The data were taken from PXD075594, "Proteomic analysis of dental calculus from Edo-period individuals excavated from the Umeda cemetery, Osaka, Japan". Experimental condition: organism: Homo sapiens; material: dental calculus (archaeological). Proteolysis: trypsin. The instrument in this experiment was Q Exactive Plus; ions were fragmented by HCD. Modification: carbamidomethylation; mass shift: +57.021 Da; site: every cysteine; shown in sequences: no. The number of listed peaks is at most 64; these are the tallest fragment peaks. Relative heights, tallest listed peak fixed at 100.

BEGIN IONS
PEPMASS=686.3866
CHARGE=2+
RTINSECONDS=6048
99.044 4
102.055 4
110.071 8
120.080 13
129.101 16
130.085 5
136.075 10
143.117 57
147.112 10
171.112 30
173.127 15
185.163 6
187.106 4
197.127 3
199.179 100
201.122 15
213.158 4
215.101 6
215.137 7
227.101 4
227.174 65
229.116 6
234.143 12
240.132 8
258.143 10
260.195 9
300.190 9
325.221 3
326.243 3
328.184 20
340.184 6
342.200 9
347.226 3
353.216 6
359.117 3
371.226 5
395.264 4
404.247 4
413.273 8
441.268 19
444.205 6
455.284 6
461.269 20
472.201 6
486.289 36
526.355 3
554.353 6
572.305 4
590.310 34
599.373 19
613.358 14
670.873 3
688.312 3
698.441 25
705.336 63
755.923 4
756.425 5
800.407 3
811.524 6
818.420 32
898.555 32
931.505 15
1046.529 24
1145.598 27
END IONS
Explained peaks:
102.055  E immonium
129.101  y1-H2O
130.085  y1-NH3
143.117  int(GI-CO)
147.112  y1
171.112  int(GI)
173.127  int(IS-CO)
185.163  int(IV-CO)
187.106  int(VD-CO)
199.179  a2
201.122  int(IS)
213.158  int(IV)
215.101  int(VD)
227.174  b2
229.116  int(DL)
234.143  y2
240.132  int(GIS-H2O)
258.143  int(GIS)
326.243  b3
328.184  int(IVD)
342.200  int(DLI)
347.226  y3
359.117  int(N(deam)EGG)
404.247  y4
413.273  a4
441.268  b4
461.269  y5
526.355  a5
554.353  b5
572.305  y6-H2O
590.310  y6
688.312  y7-NH3
705.336  y7
800.407  y8-H2O
818.420  y8
931.505  y9
1046.529  y10
1145.598  y11
Proposed peptide: LIVDLIN(deam)EGGISK
Assignment confidence: 0.99
Mods: deamidation on N7
Molecular formula: C61H106N14O21
Calculated mass: 1370.7657 Da
Precursor error: -5.1 ppm
Intensity explained: 73%
Cleavages seen: 11 of 12
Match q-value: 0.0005
Observed mass: 1370.759 Da
Stretches of unproven order: none